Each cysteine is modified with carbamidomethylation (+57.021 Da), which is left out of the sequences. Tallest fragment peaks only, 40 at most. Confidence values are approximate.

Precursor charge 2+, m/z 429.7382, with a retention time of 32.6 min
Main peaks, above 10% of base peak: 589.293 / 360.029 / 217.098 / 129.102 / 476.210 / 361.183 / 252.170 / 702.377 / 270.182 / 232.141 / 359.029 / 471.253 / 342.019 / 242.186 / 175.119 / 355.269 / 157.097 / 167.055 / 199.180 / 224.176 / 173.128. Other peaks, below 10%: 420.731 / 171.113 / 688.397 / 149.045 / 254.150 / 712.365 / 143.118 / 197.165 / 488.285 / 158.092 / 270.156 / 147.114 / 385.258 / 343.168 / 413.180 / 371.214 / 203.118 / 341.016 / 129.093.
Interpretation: (fo)-KLLDEGR - 80%; or K(fo)LLDEGR - 10%
Precursor neutral mass: 857.462 Da
Peak assignments (first sequence):
- 129.102: a1
- 157.097: b1
- 158.092: y1-NH3
- 175.119: y1
- 232.141: y2
- 242.186: a2
- 252.170: b2-H2O
- 270.182: b2
- 343.168: y3-H2O
- 355.269: a3
- 361.183: y3
- 420.731: parent-H2O++
- 476.210: y4
- 589.293: y5
- 702.377: y6

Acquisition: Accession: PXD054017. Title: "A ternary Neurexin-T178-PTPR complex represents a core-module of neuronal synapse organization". Organisms in this study: Mus musculus and Rattus norvegicus. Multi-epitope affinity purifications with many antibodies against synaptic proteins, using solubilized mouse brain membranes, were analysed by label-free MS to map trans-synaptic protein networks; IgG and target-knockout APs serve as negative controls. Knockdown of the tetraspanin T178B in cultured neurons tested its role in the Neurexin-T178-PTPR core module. Sample details: genotype: T178B knockdown (shRNA); treatment: affinity purification with anti-PTPRS; method: Q Exactive HF-X, HCD top25. The protease here was trypsin.